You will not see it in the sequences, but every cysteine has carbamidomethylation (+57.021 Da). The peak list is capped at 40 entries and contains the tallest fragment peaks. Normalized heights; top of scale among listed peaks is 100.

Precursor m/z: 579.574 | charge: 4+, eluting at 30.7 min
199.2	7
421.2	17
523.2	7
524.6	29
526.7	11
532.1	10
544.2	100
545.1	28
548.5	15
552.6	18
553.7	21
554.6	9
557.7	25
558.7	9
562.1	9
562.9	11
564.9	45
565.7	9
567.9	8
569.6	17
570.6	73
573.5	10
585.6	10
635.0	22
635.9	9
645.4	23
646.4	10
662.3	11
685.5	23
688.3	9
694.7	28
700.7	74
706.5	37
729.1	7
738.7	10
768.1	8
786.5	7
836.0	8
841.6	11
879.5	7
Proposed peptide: VVSETTLSETVAKEPVAQIVSK (prob. 90%)
Elemental formula: C101H175N25O36 | Calculated monoisotopic mass: 2314.2632 Da | Share of listed intensity explained: 26% | Backbone bonds with an ion: 7 of 21 | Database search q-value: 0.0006 | Order not shown by the fragments: S3-E9, A12-E14, A17-K22
What each peak is:
645.4	y6
841.6	y8
585.6	y11 2+
635.0	y12 2+
685.5	y13 2+
706.5	y20 3+
199.2	b2
786.5	b15 2+
836.0	b16 2+
564.9	b11-H2O 2+
729.1	b14-H2O 2+
646.4	y6 isotope

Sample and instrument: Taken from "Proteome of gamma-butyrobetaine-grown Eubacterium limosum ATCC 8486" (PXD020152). The biological source of the sample is Eubacterium limosum. Conditions of this sample: strain: ATCC 8486; genome: CP019962.1; material: cells; treatment: gamma-butyrobetaine as growth substrate; dose: 50 mM; medium: defined anaerobic low salt medium. The enzyme used for digestion was trypsin. The mass spectrometer was Orbitrap Fusion. MS2 resolution: low (0.5 m/z tolerance).